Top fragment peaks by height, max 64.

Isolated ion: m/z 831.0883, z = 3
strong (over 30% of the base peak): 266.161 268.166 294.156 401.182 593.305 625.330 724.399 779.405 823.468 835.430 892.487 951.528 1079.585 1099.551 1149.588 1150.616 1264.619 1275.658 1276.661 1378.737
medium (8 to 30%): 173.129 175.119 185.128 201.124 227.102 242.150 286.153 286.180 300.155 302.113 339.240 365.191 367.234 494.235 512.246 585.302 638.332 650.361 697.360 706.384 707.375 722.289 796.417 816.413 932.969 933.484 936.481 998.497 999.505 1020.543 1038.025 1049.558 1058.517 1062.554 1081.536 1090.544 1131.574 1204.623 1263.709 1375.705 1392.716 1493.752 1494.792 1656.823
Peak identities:
175.119,y1
650.361,y5
779.405,y6
892.487,y7
1020.543,y8
1149.588,y9
1264.619,y10
1392.716,y11
1493.752,y12
1656.823,y13
999.505,y16++
294.156,b2
365.191,b3
494.235,b4
593.305,b5
706.384,b6
835.430,b7
998.497,b8
1099.551,b9
286.153,y2-NH3
1131.574,y9-H2O
1090.544,y18-H2O++
1081.536,b9-H2O
266.161,a2
300.155,internal VAE
Best hit: H(cam)VAEVLEYTKDEQLESLFQR (possible, 60%); or (cam)-HVAEVLEYTKDEQLESLFQR (unlikely, 10%)
Positional isomers that this scan does not fully resolve.
Precursor neutral mass: 2490.243 Da

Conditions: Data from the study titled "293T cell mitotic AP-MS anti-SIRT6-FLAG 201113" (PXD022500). Sample organism: Homo sapiens. Sample details: strain: HEK293T; material: cells; treatment: paclitaxel (mitotic arrest); time: mitosis; medium: DMEM with 10% fetal bovine serum; extract: anti-FLAG immunoprecipitation, in-gel digest. For digestion, trypsin was used. Fragmentation by HCD; spectra measured on Q Exactive HF.